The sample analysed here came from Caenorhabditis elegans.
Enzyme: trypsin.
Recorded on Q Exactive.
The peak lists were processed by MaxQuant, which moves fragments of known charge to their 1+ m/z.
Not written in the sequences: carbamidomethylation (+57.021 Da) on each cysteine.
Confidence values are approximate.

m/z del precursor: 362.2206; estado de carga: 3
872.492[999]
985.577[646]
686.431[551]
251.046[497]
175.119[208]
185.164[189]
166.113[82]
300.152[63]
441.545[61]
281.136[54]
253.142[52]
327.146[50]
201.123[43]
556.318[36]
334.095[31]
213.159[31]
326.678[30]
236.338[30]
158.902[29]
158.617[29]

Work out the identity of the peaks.
- 175.12: y1 +R
- 166.11: y2++ +R
- 686.43: y5 +ILE
- 872.49: y7 +AD
- 985.58: y8 +L
- 213.16: b2 +VL
- 556.32: y4-NH3
- 185.16: a2

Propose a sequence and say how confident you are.
VLADILERR (confident, 99%)

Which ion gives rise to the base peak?
The ion y7 accounts for m/z 872.492: the last 7 residues (ADILERR), charge 1+.